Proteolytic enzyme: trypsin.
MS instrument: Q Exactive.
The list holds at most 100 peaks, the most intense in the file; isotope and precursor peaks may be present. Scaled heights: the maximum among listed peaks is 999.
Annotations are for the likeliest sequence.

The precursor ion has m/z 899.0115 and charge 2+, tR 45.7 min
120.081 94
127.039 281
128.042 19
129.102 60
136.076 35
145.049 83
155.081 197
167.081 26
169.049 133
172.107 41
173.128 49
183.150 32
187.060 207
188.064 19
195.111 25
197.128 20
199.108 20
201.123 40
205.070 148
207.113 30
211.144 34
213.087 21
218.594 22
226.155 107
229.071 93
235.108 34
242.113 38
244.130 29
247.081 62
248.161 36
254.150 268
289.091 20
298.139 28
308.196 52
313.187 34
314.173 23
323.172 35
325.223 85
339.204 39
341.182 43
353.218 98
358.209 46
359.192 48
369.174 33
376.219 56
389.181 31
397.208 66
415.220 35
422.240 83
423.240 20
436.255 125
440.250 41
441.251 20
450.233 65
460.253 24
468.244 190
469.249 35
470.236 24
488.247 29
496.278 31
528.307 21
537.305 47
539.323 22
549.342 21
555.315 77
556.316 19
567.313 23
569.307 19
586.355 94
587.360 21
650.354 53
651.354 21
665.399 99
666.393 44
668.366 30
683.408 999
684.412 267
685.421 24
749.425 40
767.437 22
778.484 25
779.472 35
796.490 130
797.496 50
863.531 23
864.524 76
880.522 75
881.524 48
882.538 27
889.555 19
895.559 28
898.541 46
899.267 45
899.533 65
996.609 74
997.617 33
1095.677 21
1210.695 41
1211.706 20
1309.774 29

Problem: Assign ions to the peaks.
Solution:
| m/z | ion |
|---|---|
| 248.161 | y2 |
| 376.219 | y3 |
| 586.355 | y5 |
| 683.408 | y6 |
| 796.490 | y7 |
| 895.559 | y8 |
| 996.609 | y9 |
| 1095.677 | y10 |
| 1210.695 | y11 |
| 1309.774 | y12 |
| 235.108 | b2 |
| 389.181 | b4 |
| 488.247 | b5 |
| 129.102 | y1-18 |
| 358.209 | y3-18 |
| 359.192 | y3-17 |
| 665.399 | y6-18 |
| 778.484 | y7-18 |
| 779.472 | y7-17 |
| 470.236 | b5-18 |
| 569.307 | b6-18 |
| 207.113 | a2 |
| 460.253 | a5 |
| 242.113 | internal SPG |
| 254.150 | internal PGV |
| 308.196 | internal LPP |
| 314.173 | internal VVD |
| 339.204 | internal PIQ |
| 341.182 | internal SPGV |
| 353.218 | internal PGVV |
| 415.220 | internal VDVT |
| 436.255 | internal PPIQ |
| 440.250 | internal PIQT |
| 468.244 | internal PGVVD |
| 537.305 | internal PPIQT |
| 567.313 | internal PGVVDV |
| 120.081 | F immonium |
| 441.251 | internal PIQT 13C |
| 469.249 | internal PGVVD 13C |
| 587.360 | y5 13C |
| 684.412 | y6 13C |
| 685.421 | y6 13C2 |
| 797.496 | y7 13C |
| 997.617 | y9 13C |
| 1211.706 | y11 13C |

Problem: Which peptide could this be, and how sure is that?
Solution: FSPGVVDVTVLPPIQTK
Match probability: 99%
Could also be: none in contention

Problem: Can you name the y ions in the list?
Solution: y2, y3, y5, y6, y7, y8, y9, y10, y11 and y12.